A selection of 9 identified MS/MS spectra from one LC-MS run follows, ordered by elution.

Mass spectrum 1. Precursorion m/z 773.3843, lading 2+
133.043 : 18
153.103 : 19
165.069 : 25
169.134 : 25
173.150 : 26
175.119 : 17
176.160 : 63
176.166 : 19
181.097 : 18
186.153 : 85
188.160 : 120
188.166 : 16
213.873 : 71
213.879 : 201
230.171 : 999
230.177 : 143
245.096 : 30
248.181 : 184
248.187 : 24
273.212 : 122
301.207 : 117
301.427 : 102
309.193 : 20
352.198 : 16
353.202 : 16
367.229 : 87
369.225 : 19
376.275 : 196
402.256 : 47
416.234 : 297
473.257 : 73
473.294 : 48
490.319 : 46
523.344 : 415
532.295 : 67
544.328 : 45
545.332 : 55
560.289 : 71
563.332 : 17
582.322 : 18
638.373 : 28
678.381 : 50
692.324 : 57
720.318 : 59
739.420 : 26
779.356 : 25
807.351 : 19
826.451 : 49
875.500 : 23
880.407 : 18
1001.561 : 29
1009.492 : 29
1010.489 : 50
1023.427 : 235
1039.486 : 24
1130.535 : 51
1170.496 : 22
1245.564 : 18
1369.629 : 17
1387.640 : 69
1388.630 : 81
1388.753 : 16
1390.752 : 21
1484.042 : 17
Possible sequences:
* (+229.16)-ADGSC(+57.02)STDFK(+229.16) | confident, 99%
Modified residues: a TMT 6/10/11-plex tag on the N-terminus, carbamidomethylation on C5 and a TMT 6/10/11-plex tag on K10; Chemical formula: C59[13C]8H106N14[15N]2O23S; Backbone bonds with an ion: 9 of 9; Protein: Inositol-trisphosphate 3-kinase A (Itpka, Q8R071); Protein's organism: Mus musculus
Explained peaks:
133.043  immonium C(cam)
230.171  intact tag
273.212  a1
301.207  b1
376.275  y1
416.234  b2
473.257  b3
523.344  y2
532.295  a4
560.289  b4
638.373  y3
692.324  a5
720.318  b5
739.420  y4
779.356  a6
807.351  b6
826.451  y5
1023.427  b8
1130.535  y8
1170.496  b9
1245.564  y9

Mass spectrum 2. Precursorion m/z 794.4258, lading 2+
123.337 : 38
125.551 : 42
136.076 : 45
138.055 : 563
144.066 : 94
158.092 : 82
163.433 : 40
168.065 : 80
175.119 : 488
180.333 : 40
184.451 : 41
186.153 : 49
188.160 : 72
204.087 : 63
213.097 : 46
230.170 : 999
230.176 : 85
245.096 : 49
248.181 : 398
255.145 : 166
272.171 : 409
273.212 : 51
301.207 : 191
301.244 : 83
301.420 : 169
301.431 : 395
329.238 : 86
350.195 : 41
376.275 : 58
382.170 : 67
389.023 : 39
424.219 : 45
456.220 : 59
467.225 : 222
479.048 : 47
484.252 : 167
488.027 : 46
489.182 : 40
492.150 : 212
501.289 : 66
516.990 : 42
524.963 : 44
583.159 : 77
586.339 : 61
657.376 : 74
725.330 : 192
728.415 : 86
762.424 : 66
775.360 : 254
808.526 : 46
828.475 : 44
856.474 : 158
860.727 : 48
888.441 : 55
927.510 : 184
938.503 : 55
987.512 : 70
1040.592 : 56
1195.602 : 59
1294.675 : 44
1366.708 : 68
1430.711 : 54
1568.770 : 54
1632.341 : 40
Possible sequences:
* (+229.16)-VEQAAQAIPM(+15.99)ER | confident, 99%
Modified residues: a TMT 6/10/11-plex tag on the N-terminus and oxidation on M10; Chemical formula: C64[13C]4H115N18[15N]O22S; Backbone bonds with an ion: 8 of 11; Protein: Amyloid beta precursor like protein 1 (Aplp1, Q03157); Protein's organism: Mus musculus
Explained peaks:
158.092  y1-NH3
175.119  y1
230.170  intact tag
301.244  a1
329.238  b1
484.252  y4-CH4SO
586.339  b3
657.376  b4
728.415  b5
762.424  prec-CH4SO(2+)
828.475  a6
856.474  b6
927.510  b7
938.503  y9-CH4SO
1040.592  b8
1195.602  y11-CH4SO

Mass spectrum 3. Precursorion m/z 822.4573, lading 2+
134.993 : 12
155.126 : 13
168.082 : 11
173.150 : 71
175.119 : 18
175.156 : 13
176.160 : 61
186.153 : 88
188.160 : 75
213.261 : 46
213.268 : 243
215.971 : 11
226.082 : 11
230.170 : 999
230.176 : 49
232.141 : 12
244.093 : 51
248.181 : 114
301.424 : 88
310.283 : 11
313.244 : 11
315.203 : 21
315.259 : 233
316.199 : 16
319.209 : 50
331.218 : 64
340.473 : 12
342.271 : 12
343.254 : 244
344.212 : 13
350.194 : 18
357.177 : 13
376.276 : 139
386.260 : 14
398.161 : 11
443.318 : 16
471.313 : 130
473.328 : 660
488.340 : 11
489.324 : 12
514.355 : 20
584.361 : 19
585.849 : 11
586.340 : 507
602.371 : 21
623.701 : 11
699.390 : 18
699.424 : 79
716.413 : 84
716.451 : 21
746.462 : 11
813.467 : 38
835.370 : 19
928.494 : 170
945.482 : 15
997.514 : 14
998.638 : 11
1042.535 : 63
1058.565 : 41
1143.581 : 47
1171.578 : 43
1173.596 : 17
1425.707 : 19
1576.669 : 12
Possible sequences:
* (+229.16)-IQDINDNEPK(+229.16) | confident, 99%
Modified residues: a TMT 6/10/11-plex tag on the N-terminus and a TMT 6/10/11-plex tag on K10; Chemical formula: C65[13C]8H120N16[15N]2O24; Backbone bonds with an ion: 9 of 9
Explained peaks:
230.170  intact tag
244.093  QD internal
315.259  a1
343.254  b1
357.177  QDI internal
376.276  y1
443.318  a2
471.313  b2
473.328  y2
584.361  y3-H2O
586.340  b3
602.371  y3
699.390  y4-NH3
699.424  b4
716.413  y4
813.467  b5
928.494  b6
945.482  y6
1042.535  b7
1058.565  y7
1143.581  a8
1171.578  b8
1173.596  y8

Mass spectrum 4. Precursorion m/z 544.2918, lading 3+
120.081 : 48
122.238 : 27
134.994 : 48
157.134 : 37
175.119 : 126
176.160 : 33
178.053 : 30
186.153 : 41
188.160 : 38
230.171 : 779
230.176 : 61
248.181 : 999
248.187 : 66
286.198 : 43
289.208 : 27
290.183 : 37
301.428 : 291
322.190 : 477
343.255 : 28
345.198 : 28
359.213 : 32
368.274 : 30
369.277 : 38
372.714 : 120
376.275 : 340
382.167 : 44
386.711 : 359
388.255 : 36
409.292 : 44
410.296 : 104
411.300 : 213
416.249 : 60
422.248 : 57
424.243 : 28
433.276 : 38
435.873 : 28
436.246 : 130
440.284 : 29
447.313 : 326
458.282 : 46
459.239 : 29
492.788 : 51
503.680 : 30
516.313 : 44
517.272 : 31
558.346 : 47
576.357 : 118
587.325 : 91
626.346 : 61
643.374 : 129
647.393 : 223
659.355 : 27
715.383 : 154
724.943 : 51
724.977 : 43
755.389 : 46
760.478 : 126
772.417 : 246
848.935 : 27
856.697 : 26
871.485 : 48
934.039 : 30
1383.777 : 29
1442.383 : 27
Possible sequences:
* (+229.16)-DNALELSQLENR | fairly confident, 90%
Modified residues: a TMT 6/10/11-plex tag on the N-terminus; Chemical formula: C65[13C]4H116N19[15N]O25; Backbone bonds with an ion: 6 of 11; Protein: Angiopoietin-related protein 2 (Angptl2, Q9R045); Protein's organism: Mus musculus
Explained peaks:
175.119  y1
230.171  intact tag
345.198  b1
459.239  b2
626.346  b4-NH3
643.374  b4
659.355  y5
755.389  b5-NH3
772.417  b5
Probable co-eluting peptide: (+229.16)-RAADEVLAEAK(+229.16) (3+), giving y2 447.313, y3 576.357, y4 647.393, y5 760.478, b6 871.485

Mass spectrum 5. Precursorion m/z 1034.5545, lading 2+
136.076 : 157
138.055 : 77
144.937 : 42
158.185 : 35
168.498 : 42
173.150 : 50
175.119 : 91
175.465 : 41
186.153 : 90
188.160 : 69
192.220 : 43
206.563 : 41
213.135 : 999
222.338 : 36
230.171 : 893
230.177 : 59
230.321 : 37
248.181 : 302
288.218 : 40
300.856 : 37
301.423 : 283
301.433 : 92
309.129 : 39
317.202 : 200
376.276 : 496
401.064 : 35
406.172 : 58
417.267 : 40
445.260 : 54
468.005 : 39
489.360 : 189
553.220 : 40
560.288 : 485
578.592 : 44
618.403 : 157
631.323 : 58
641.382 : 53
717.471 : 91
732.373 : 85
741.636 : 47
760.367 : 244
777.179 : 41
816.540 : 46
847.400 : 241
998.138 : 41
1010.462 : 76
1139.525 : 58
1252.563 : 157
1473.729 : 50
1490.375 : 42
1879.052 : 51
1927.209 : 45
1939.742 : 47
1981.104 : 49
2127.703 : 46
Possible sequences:
* (+229.16)-SQDAESYQNVVELK(+229.16) | confident, 99%
Modified residues: a TMT 6/10/11-plex tag on the N-terminus and a TMT 6/10/11-plex tag on K14; Chemical formula: C84[13C]8H148N20[15N]2O31; Backbone bonds with an ion: 12 of 13; Protein: Paternally-expressed gene 3 protein (Peg3, Q3URU2); Protein's organism: Mus musculus
Explained peaks:
136.076  immonium Y
230.171  intact tag
317.202  b1
376.276  y1
406.172  YQN internal
417.267  a2
445.260  b2
489.360  y2
560.288  b3
618.403  y3
631.323  b4
717.471  y4
732.373  a5
760.367  b5
816.540  y5
847.400  b6
1010.462  b7
1252.563  b9

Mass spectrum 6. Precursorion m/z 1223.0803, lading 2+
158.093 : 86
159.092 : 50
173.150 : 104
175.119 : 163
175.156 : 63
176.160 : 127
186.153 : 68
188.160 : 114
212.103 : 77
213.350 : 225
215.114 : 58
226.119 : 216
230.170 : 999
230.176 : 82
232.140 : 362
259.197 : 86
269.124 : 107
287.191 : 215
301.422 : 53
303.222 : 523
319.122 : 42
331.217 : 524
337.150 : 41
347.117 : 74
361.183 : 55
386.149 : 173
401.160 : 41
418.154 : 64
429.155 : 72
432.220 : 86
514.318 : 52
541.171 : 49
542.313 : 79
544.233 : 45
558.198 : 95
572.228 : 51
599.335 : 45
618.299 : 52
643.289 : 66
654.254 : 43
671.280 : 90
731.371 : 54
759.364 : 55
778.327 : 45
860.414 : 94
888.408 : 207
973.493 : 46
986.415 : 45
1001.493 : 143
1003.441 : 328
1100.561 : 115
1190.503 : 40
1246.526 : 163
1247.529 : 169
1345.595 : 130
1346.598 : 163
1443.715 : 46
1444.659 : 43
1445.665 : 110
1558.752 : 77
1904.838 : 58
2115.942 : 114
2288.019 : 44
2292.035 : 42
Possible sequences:
* (+229.16)-TPNGC(+57.02)ELVVGGEPQC(+57.02)WAEGR | confident, 99%
Modified residues: a TMT 6/10/11-plex tag on the N-terminus, carbamidomethylation on C5 and carbamidomethylation on C15; Chemical formula: C100[13C]4H162N29[15N]O34S2; Backbone bonds with an ion: 15 of 19; Protein: Aspartate beta-hydroxylase domain-containing protein 2 (Asphd2, Q80VP9); Protein's organism: Mus musculus
Explained peaks:
158.093  y1-NH3
159.092  immonium W
175.119  y1
212.103  PN internal
215.114  y2-NH3
226.119  PQ internal
230.170  intact tag
232.140  y2
269.124  PNG internal
303.222  a1
319.122  C(+57.02)W-CO internal
331.217  b1
347.117  C(+57.02)W internal
361.183  y3
386.149  PQC(+57.02) internal
418.154  C(+57.02)WA internal
429.155  PNGC(+57.02) internal
432.220  y4
514.318  a3
542.313  b3
558.198  PNGC(+57.02)E internal
572.228  PQC(+57.02)W internal
599.335  b4
618.299  y5
671.280  PNGC(+57.02)EL internal
731.371  a5
759.364  b5
778.327  y6
860.414  a6
888.408  b6
973.493  a7
986.415  y8-NH3
1001.493  b7
1003.441  y8
1100.561  b8
1246.526  y11
1247.529  y11+i
1345.595  y12
1346.598  y12+i
1444.659  y13

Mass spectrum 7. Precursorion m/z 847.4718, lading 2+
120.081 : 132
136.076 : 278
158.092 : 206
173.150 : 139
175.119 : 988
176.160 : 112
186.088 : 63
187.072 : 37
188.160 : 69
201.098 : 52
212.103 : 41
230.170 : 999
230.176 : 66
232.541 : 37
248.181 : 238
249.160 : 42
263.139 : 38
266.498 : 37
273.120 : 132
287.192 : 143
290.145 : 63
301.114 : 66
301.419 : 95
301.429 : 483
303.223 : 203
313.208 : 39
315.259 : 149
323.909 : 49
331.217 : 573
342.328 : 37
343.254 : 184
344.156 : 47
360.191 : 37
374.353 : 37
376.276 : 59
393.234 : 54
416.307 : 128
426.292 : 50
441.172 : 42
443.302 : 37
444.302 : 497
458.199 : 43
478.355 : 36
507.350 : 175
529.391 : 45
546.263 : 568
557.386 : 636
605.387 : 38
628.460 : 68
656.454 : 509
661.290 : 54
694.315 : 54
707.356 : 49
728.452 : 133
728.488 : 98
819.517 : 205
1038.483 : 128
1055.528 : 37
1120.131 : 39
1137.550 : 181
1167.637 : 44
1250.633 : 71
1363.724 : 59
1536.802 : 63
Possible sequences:
* (+229.16)-TLLVYLTDANADR | confident, 99%
Modified residues: a TMT 6/10/11-plex tag on the N-terminus; Chemical formula: C72[13C]4H125N18[15N]O24; Backbone bonds with an ion: 9 of 12; Protein: Telomerase protein component 1 (Tep1, P97499); Protein's organism: Mus musculus
Explained peaks:
136.076  immonium Y
158.092  y1-NH3
175.119  y1
186.088  AN internal
187.072  DA internal
230.170  intact tag
263.139  VY internal
273.120  y2-NH3
290.145  y2
301.114  DAN internal
303.223  a1
331.217  b1
344.156  y3-NH3
416.307  a2
426.292  b2-H2O
444.302  b2
458.199  y4-NH3
529.391  a3
546.263  y5
557.386  b3
628.460  a4
656.454  b4
661.290  y6
819.517  b5
1038.483  y9
1137.550  y10
1250.633  y11
1363.724  y12

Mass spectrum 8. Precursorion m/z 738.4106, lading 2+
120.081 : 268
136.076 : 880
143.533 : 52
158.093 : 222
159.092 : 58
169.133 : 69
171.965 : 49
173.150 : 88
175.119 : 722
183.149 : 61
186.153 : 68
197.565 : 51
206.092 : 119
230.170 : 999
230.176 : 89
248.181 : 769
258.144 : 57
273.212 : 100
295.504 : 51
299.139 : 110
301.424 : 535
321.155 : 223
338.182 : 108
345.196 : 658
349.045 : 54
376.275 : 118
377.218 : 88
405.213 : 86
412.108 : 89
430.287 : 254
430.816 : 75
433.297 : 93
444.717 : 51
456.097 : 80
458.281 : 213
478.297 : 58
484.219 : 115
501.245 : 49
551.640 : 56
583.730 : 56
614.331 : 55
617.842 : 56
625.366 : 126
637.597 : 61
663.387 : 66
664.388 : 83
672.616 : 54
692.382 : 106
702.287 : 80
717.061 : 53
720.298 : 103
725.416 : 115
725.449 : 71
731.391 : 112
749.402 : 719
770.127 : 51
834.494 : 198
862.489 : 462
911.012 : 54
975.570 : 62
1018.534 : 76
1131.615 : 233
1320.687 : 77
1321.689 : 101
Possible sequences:
* (+229.16)-DLFSGIIYYR | confident, 99%
Modified residues: a TMT 6/10/11-plex tag on the N-terminus; Chemical formula: C68[13C]4H107N14[15N]O18; Backbone bonds with an ion: 8 of 9; Protein: FRAS1-related extracellular matrix protein 1 (Frem1, Q684R7); Protein's organism: Mus musculus
Explained peaks:
120.081  immonium F
136.076  immonium Y
158.093  y1-NH3
175.119  y1
230.170  intact tag
258.144  SGI internal
321.155  y2-NH3
338.182  y2
345.196  b1
405.213  LFSG internal
430.287  a2
458.281  b2
484.219  y3-NH3
501.245  y3
614.331  y4
664.388  a4
692.382  b4
731.391  b5-H2O
749.402  b5
834.494  a6
862.489  b6
975.570  b7
1018.534  y8
1131.615  y9

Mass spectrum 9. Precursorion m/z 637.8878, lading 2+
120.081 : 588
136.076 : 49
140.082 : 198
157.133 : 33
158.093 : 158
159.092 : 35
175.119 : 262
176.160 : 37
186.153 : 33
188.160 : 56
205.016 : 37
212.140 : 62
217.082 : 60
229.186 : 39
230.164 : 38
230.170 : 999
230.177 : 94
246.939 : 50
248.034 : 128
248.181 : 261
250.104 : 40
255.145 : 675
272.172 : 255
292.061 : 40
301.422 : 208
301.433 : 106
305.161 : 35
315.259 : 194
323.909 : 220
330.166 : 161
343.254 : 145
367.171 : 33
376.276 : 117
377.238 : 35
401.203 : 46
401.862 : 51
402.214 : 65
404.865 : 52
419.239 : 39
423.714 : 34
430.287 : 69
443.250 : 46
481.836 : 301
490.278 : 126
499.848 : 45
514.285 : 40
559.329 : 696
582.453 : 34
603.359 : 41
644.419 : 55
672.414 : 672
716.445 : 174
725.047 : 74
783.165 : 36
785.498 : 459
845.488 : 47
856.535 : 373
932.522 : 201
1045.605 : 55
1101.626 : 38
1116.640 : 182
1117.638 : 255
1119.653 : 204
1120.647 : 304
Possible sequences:
* (+229.16)-LSEILAFPR | confident, 99%
Modified residues: a TMT 6/10/11-plex tag on the N-terminus; Chemical formula: C57[13C]4H100N13[15N]O15; Backbone bonds with an ion: 8 of 8; Protein: Bridge-like lipid transfer protein family member 1 (Bltp1, A2AAE1); Protein's organism: Mus musculus
Explained peaks:
120.081  immonium F
158.093  y1-NH3
175.119  y1
217.082  SE internal
230.170  intact tag
255.145  y2-NH3
272.172  y2
315.259  a1
330.166  SEI internal
343.254  b1
402.214  y3-NH3
419.239  y3
430.287  b2
443.250  SEIL internal
490.278  y4
559.329  b3
603.359  y5
644.419  a4
672.414  b4
716.445  y6
785.498  b5
845.488  y7
856.535  b6
932.522  y8

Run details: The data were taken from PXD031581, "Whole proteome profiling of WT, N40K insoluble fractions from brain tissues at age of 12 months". Biological source: Mus musculus. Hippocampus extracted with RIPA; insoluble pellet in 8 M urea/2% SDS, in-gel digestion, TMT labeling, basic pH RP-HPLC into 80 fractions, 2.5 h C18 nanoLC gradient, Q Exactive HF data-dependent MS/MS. The sample: run type: fraction series; material: hippocampus; time: 12 months of age; extract: RIPA-insoluble fraction (8 M urea, 2% SDS); tmt mix: wild type and N40K transgenic; fraction: 32. The sample was digested using trypsin. The measurements used Q Exactive HF as the mass spectrometer and HCD for fragmentation.